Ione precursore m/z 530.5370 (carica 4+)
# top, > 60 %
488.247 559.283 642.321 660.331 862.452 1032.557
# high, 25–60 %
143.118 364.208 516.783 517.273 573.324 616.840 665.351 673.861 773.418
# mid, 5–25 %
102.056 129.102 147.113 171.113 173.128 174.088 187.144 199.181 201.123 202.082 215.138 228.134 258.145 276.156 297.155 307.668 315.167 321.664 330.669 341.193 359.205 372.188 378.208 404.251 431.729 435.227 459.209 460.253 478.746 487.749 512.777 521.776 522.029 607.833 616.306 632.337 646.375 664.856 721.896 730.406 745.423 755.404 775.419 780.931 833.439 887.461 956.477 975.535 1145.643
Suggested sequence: RTTEATLNSLGISEELKEK
Certainty: confident
Mods: none | Mass error: +1.0 ppm | Matched intensity: 90% | Bond coverage: 15 of 18 | Protein: Tyrosine-protein kinase receptor UFO (AXL, P30530) | Species: Homo sapiens
Assigned peaks:
mz,ion
147.113,y1
276.156,y2
404.251,y3
646.375,y5
775.419,y6
862.452,y7
431.729,y7++
975.535,y8
1032.557,y9
516.783,y9++
1145.643,y10
573.324,y10++
616.840,y11++
673.861,y12++
730.406,y13++
780.931,y14++
359.205,b3
488.247,b4
559.283,b5
660.331,b6
330.669,b6++
773.418,b7
887.461,b8
487.749,b9++
129.102,y1-H2O
258.145,y2-H2O
607.833,y11-H2O++
664.856,y12-H2O++
665.351,y12-NH3++
721.896,y13-NH3++
341.193,b3-H2O
642.321,b6-H2O
321.664,b6-H2O++
755.404,b7-H2O
378.208,b7-H2O++
435.227,b8-H2O++
956.477,b9-H2O
478.746,b9-H2O++
460.253,a4
632.337,a6
745.423,a7
143.118,internal LG-CO
171.113,internal LG
173.128,internal SL-CO
174.088,internal NS-CO
187.144,internal TL-CO
201.123,internal SL
202.082,internal NS
215.138,internal TL
228.134,internal LN
297.155,internal LNS-H2O
315.167,internal LNS
372.188,internal NSLG
459.209,internal ISEE
102.056,E immonium

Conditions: The sample was prepared from Homo sapiens. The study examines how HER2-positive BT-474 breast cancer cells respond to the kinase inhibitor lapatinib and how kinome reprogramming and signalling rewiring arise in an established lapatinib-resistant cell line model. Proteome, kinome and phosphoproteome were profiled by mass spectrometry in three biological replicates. The sample: material: cultured breast cancer cells. Protein cleavage by trypsin. Fragmentation technique: HCD.